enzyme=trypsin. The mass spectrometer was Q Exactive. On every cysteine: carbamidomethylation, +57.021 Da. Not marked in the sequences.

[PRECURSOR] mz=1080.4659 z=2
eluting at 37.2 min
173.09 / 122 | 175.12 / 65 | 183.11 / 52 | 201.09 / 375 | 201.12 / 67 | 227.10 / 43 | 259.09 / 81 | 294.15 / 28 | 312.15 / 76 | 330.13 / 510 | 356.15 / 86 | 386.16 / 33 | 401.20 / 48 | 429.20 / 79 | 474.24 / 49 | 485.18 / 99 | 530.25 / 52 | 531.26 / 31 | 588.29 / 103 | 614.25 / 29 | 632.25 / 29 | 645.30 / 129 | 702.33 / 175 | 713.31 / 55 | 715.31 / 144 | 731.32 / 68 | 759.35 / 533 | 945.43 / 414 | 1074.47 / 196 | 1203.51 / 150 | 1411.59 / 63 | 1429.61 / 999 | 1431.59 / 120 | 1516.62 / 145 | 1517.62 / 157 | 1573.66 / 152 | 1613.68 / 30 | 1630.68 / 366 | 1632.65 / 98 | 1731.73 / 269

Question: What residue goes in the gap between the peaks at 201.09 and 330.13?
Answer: The residue matching the gap of 129.04 is glutamate (E), residue mass 129.04.

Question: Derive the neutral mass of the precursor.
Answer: First m/z − 1.00728, then × 2: 2158.917 Da.

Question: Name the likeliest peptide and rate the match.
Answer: AEEVTGGSPEEEWGGGGGGGGGAR
Estimated confidence: confident
Not ruled out: none found

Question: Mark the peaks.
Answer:
a2	173.09
y1	175.12
int(VT-18)	183.11
b2	201.09
int(VT)	201.12
int(PE)	227.10
int(EE)	259.09
b3	330.13
int(PEE)	356.15
a4	401.20
b4	429.20
y6	474.24
int(PEEE)	485.18
b5	530.25
y7	531.26
y8	588.29
y9	645.30
y10	702.33
b8-18	713.31
y16^2	715.31
b8	731.32
y11	759.35
y12	945.43
y13	1074.47
y14	1203.51
y16-18	1411.59
y16	1429.61
y17	1516.62
y17 13C	1517.62
y18	1573.66
y19	1630.68
y20	1731.73

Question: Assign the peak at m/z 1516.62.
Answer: The ion observed at m/z 1516.62 is y17. It represents the last 17 residues (SPEEEWGGGGGGGGGAR), charge 1+.